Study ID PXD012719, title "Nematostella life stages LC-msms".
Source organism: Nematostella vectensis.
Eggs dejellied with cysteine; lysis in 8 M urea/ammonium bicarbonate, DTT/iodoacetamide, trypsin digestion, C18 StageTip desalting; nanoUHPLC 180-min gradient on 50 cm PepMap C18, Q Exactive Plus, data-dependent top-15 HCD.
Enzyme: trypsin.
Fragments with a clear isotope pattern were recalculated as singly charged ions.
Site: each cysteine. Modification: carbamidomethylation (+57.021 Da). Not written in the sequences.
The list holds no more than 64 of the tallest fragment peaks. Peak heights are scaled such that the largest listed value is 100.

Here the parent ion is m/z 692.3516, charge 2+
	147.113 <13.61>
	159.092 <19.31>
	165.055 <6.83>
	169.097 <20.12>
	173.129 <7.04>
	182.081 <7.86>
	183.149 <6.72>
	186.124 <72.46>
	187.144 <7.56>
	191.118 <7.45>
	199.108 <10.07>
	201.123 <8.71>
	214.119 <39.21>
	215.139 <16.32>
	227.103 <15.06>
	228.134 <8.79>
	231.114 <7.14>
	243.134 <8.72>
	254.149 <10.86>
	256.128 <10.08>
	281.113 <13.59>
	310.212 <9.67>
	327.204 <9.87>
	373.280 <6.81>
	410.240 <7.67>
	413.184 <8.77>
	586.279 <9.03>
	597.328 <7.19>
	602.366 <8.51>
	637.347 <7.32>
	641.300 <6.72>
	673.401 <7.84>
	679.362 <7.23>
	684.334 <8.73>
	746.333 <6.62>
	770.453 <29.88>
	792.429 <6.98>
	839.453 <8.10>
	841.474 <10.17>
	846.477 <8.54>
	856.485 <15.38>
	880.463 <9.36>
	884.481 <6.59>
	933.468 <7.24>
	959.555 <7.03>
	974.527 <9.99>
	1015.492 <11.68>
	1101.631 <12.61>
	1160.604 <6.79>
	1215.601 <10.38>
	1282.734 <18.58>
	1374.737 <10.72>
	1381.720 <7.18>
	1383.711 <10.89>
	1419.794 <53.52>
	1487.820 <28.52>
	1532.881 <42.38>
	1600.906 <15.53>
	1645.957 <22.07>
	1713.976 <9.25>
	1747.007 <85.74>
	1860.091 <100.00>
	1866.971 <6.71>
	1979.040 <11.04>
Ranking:
#1 PASINFIDMFTK | uncertain
Neutral mass: 1382.689 Da
Interpreted peaks:
m/z 147.11: y1
m/z 169.10: b2
m/z 228.13: a3
m/z 256.13: b3
m/z 641.30: y5
m/z 1015.49: y8
m/z 1215.60: y10